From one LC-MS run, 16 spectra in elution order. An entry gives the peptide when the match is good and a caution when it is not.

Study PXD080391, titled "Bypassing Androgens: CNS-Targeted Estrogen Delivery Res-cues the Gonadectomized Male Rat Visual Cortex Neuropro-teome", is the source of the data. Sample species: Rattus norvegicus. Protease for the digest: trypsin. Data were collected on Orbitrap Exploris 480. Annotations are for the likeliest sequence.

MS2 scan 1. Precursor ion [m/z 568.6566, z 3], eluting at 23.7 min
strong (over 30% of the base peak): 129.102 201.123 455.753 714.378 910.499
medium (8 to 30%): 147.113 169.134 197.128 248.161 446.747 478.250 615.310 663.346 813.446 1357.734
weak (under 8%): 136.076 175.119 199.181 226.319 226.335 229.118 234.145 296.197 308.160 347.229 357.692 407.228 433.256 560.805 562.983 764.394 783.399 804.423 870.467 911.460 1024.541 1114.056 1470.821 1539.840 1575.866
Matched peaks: 147.113: y1 +K | 234.145: y2 +S | 347.229: y3 +L | 1575.866: y15 | 1357.734: b13 | 1470.821: b14 +L | 129.102: y1-H2O | 1539.840: b15-H2O | 562.983: prec-NH3+++
Plausible peptides:
  KGPTRPPRPGTPDLSK	0.90
PTMs: none; Precursor error: +0.1 ppm; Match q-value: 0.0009; From protein: WD repeat-containing protein 7 (Wdr7, Q9ERH3)

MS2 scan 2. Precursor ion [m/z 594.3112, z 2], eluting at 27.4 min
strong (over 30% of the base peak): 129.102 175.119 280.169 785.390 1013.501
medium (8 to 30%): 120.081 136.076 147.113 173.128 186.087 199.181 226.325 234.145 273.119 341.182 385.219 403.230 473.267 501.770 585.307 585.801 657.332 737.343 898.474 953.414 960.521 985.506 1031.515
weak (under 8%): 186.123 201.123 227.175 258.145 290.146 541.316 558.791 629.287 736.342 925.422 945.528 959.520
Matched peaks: 175.119: y1 +R | 290.146: y2 +D | 403.230: y3 +I | 501.770: y8++ | 558.791: y9++ +N | 186.087: b2 +AN | 273.119: b3 +S | 629.287: b6 +LQD | 785.390: b7 +R | 898.474: b8 +I | 1013.501: b9 +D | 385.219: y3-H2O | 541.316: y4-H2O | 657.332: y5-NH3 | 985.506: y8-NH3 | 585.307: prec-H2O++ | 585.801: prec-NH3++ | 173.128: int(SL-CO) | 201.123: int(SL)
Plausible peptides:
  ANSLQDRIDR	0.99
PTMs: none; Precursor error: +2.0 ppm; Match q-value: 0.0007; From protein: Wiskott-Aldrich syndrome protein family member (Wasf3, M0R7F3)

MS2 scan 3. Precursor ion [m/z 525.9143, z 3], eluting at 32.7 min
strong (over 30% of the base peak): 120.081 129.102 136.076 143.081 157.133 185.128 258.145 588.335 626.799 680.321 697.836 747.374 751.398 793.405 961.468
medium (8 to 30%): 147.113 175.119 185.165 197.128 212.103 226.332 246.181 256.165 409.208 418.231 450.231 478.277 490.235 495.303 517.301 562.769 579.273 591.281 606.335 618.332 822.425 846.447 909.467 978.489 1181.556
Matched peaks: 409.208: y3 +KDF | 478.277: b5 | 606.335: b6 +Q | 588.335: b6-H2O | 185.165: a2 | 120.081: imm F
Plausible peptides:
  VLHGAQTSDEEKDF	0.60

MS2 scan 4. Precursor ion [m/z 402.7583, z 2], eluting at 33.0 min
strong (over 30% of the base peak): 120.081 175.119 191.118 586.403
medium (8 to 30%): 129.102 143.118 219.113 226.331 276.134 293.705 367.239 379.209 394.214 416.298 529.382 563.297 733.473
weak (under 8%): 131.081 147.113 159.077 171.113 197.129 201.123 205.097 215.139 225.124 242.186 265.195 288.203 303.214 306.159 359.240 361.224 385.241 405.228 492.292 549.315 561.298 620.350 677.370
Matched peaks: 175.119: y1 +R | 303.214: y2 +K | 416.298: y3 +L | 529.382: y4 +I | 265.195: y4++ | 586.403: y5 +G | 293.705: y5++ | 733.473: y6 +F | 367.239: y6++ | 219.113: b2 +AF | 276.134: b3 +G | 191.118: a2 | 143.118: int(GI-CO) | 171.113: int(GI) | 205.097: int(FG) | 242.186: int(LK) | 120.081: imm F
Plausible peptides:
  AFGILKR	0.99
PTMs: none; Precursor error: +0.4 ppm; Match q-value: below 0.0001; From protein: Fumarate hydratase, mitochondrial (Fh, P14408)

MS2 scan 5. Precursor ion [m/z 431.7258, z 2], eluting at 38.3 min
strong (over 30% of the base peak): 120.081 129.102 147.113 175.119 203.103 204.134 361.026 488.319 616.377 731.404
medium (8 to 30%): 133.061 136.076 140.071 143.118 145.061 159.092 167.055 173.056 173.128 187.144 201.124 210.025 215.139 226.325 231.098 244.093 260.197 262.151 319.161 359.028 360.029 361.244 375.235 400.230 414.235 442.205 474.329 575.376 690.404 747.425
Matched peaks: 175.119: y1 +R | 262.151: y2 +S | 375.235: y3 +I | 488.319: y4 +I | 616.377: y5 +Q | 731.404: y6 +D
Plausible peptides:
  MDQIISR	0.99
PTMs: none; Precursor error: -0.9 ppm; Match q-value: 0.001; From protein: RCG23054 (rCG_23054, A6KN79)

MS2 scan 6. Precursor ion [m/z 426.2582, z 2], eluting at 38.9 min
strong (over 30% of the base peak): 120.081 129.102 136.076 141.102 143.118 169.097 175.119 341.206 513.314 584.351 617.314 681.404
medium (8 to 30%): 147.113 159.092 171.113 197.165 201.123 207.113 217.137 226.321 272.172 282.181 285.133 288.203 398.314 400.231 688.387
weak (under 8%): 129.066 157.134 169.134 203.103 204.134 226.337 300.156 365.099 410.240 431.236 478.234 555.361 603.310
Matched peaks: 175.119: y1 +R | 272.172: y2 +P | 400.231: y3 +Q | 513.314: y4 +I | 584.351: y5 +A | 681.404: y6 +P | 341.206: y6++ | 171.113: b2 +GL | 143.118: a2 | 141.102: int(PA-CO) | 169.097: int(PA) | 282.181: int(LPA) | 410.240: int(PAIQ)
Plausible peptides:
  GLPAIQPR	0.99
PTMs: none; Precursor error: -0.7 ppm; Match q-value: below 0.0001; From protein: Pyridoxal phosphate homeostasis protein (Plpbp, A0ABK0LN13)

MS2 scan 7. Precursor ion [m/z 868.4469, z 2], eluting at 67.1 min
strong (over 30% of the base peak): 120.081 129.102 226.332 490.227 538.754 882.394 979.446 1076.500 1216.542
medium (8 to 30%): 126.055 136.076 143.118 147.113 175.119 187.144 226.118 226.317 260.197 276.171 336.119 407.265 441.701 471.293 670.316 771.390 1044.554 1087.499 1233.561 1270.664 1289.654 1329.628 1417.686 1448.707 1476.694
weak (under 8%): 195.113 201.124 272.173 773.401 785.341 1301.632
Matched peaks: 260.197: y2 +KL | 407.265: y3 +F | 1087.499: b9 | 1216.542: b10 +E | 1329.628: b11 +I | 1476.694: b12 +F | 1301.632: a11 | 1448.707: a12 | 120.081: imm F
Plausible peptides:
  TQTLRDQEDEIFKL	0.90
PTMs: none; Precursor error: +0.2 ppm; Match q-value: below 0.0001; From protein: LysM and putative peptidoglycan-binding domain-containing protein 1 (Lysmd1, Q5HZA4)
Further peaks fit a co-eluting peptide: SSSTGNLLDKDDLALPPPDYGTSSR, 3+, precursor 869.42. Ions: 175.119: y1 | 670.316: y6 | 785.341: y7 | 882.394: y8 | 979.446: y9 | 1076.500: y10 | 1233.561: b12 | 1417.686: b14

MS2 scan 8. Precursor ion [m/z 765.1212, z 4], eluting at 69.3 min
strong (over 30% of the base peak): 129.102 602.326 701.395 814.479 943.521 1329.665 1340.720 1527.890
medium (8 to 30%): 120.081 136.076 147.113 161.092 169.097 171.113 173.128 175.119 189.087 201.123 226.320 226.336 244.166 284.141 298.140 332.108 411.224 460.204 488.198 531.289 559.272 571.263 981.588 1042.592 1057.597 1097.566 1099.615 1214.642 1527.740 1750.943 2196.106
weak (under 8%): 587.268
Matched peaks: 147.113: y1 +K | 244.166: y2 +P | 1057.597: y9 | 1340.720: y11 +PW | 1750.943: y15 | 189.087: b2 +TS | 129.102: y1-H2O | 161.092: a2
Plausible peptides:
  TSGPDEC(cam)HGPAPTPAELPWTNIDLKEPK	0.60

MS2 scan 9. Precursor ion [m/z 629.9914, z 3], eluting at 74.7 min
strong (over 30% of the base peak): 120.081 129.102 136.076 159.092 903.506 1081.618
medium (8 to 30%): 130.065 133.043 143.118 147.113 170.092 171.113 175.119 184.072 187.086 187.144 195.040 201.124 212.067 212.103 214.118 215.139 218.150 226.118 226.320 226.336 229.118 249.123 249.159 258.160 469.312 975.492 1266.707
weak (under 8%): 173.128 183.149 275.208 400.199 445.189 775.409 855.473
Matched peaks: 147.113: y1 +K | 275.208: y2 +K | 1081.618: y9 | 129.102: y1-H2O | 445.189: b3-H2O | 249.123: a2 | 400.199: int(WVN) | 120.081: imm F | 159.092: imm W
Plausible peptides:
  EFWVNMPNLMTHLKK	0.60

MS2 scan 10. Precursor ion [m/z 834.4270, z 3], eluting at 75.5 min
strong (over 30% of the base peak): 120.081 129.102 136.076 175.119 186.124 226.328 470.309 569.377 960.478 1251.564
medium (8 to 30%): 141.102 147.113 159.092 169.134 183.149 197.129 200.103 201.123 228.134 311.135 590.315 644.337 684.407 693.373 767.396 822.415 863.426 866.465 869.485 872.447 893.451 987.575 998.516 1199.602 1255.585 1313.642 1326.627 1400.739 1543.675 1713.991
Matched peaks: 175.119: y1 +R | 470.309: y4 +PVV | 569.377: y5 +V | 684.407: y6 +D | 869.485: y8 +NA | 1199.602: y12 | 1313.642: y13 +N | 200.103: b2 +QA | 311.135: b3-NH3 | 136.076: imm Y
Plausible peptides:
  QAQLQELTYLNGGSENADVPVVR	0.90
PTMs: none; Precursor error: +1.4 ppm; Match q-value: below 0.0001; From protein: KH domain-containing, RNA-binding, signal transduction-associated protein 3 (Khdrbs3, Q9JLP1)

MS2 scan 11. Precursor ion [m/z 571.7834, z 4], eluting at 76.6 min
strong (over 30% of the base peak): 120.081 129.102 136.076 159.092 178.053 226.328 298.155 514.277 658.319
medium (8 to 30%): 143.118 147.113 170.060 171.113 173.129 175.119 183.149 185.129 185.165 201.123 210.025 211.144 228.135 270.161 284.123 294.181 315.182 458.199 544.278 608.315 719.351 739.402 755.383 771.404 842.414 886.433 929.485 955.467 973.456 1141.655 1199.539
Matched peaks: 147.113: y1 +K | 294.181: y2 +F | 544.278: y4 +SY | 658.319: y5 +N | 771.404: y6 +L | 886.433: y7 +D | 315.182: b2 +WK | 129.102: y1-H2O | 298.155: b2-NH3 | 284.123: int(PAD) | 120.081: imm F | 136.076: imm Y | 159.092: imm W
Plausible peptides:
  WKPADLKDVTDEDLNSYFK	0.90
PTMs: none; Precursor error: -0.6 ppm; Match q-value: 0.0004; From protein: 3-hydroxyisobutyryl-CoA hydrolase, mitochondrial (Hibch, Q5XIE6)

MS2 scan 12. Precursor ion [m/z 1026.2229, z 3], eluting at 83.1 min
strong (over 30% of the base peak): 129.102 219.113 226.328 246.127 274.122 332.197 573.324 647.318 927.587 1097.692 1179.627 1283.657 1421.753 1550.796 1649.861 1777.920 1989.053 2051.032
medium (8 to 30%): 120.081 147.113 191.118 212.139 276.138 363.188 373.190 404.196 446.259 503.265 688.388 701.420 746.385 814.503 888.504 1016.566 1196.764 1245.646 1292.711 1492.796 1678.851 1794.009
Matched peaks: 147.113: y1 +K | 363.188: y3 +SE | 573.324: y5 +PI | 701.420: y6 +K | 814.503: y7 +L | 927.587: y8 +L | 1097.692: y10 +AV | 1196.764: y11 +V | 1794.009: y16 | 219.113: b2 +AF | 332.197: b3 +L | 1283.657: b11 | 129.102: y1-H2O | 888.504: y16-H2O++ | 1016.566: y18-H2O++ | 1179.627: b21-H2O++ | 191.118: a2 | 120.081: imm F
Plausible peptides:
  AFLLMVSQHQQPQENEVAVLLKPISEK	0.90
PTMs: none; Precursor error: +1.4 ppm; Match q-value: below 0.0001; From protein: Adenylyl cyclase-associated protein 2 (Cap2, P52481)
Further peaks fit a co-eluting peptide: M(ox)KQVEELYQSLLELGEK, 2+, precursor 1027.03. Ions: 276.138: b2 | 404.196: b3 | 446.259: y4 | 503.265: b4 | 688.388: y6 | 1292.711: y11 | 1421.753: y12 | 1550.796: y13 | 1649.861: y14 | 1777.920: y15

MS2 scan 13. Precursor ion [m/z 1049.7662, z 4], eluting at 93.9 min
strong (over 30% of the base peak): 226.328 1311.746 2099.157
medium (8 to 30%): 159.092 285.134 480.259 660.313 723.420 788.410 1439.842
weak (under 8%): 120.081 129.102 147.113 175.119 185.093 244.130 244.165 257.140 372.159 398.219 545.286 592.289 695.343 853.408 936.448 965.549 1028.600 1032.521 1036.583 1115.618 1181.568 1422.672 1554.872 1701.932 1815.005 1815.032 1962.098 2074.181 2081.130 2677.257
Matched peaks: 147.113: y1 +K | 244.165: y2 +P | 723.420: y6 | 965.549: y8 +EI | 1036.583: y9 +A | 853.408: b9 | 2677.257: b26 | 129.102: y1-H2O | 159.092: imm W
Plausible peptides:
  VPSAPGQESPVPDTESTAPMRNEPTTPSWLAEIPPWVPK	0.60

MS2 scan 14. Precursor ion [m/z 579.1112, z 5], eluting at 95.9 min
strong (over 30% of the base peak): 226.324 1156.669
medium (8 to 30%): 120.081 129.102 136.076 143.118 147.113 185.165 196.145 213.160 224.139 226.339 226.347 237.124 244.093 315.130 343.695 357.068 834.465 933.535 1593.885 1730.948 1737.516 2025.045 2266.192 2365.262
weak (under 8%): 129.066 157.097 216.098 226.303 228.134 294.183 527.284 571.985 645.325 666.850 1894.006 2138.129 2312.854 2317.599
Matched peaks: 147.113: y1 +K | 294.183: y2 +F | 1593.885: y13 | 1730.948: y14 +H | 1894.006: y15 +Y | 2025.045: y16 +M | 2138.129: y17 +L | 2266.192: y19 +GA | 2365.262: y20 +V | 213.160: b2 +VL | 527.284: b5 +NEA | 129.102: y1-H2O | 185.165: a2 | 228.134: int(AVG) | 315.130: int(NEA) | 120.081: imm F | 136.076: imm Y
Plausible peptides:
  VLNEAVGALMYHTITLTREDLEKFK	0.90
PTMs: none; Precursor error: -2.3 ppm; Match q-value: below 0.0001; From protein: C-terminal-binding protein 1 (Ctbp1, Q9Z2F5)

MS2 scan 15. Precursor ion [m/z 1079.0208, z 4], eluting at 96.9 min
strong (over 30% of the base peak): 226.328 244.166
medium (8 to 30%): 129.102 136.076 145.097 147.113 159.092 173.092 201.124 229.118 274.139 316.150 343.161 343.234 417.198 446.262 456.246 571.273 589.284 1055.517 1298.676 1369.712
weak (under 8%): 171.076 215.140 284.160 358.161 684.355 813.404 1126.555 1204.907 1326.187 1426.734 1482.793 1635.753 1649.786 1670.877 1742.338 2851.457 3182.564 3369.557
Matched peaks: 147.113: y1 +K | 244.166: y2 +P | 343.234: y3 +V | 1298.676: y11 | 1369.712: y12 +A | 1482.793: y13 +L | 1670.877: y15 +ST | 1326.187: y23++ | 2851.457: y25 +AE | 173.092: b2 +TA | 274.139: b3 +T | 589.284: b6 +SLD | 129.102: y1-H2O | 343.161: b4-H2O | 456.246: b5-H2O | 571.273: b6-H2O | 684.355: b7-H2O | 813.404: b8-H2O | 145.097: a2 | 201.124: int(SL) | 215.140: int(TL) | 229.118: int(LD) | 316.150: int(SLD) | 358.161: int(DLE) | 417.198: int(TSLD) | 136.076: imm Y | 159.092: imm W
Plausible peptides:
  TATSLDLEWDNSEAEAQEYKVVYSTLAGEQYHEVLVPK	0.90
PTMs: none; Precursor error: -3.7 ppm; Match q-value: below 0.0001; From protein: Tenascin-R (Tnr, Q05546)

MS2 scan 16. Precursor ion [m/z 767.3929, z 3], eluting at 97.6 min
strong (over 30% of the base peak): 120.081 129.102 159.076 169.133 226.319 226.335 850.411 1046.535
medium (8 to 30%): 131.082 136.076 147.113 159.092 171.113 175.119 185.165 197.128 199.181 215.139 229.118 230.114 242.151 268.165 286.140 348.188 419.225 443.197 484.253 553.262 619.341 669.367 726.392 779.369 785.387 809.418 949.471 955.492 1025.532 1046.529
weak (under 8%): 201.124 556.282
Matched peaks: 147.113: y1 +K | 348.188: y3 +NS | 419.225: y4 +A | 619.341: y6 +SI | 779.369: y7 +C(cam) | 850.411: y8 +A | 949.471: y9 +V | 1046.529: y10 +P | 159.076: b2 +SA | 230.114: b3 +A | 785.387: b8 | 955.492: b10 +LG | 129.102: y1-H2O | 131.082: a2 | 268.165: int(APV) | 286.140: int(GLD) | 443.197: int(PVMD) | 556.282: int(PVMDL) | 669.367: int(PVMDLL)
Plausible peptides:
  SAAPVMDLLGLDAPVAC(cam)SIANSK	0.99
PTMs: carbamidomethylation on C17; Precursor error: +0.7 ppm; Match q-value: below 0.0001; From protein: Small ArfGAP2 (Smap2, A0A8J8XM71)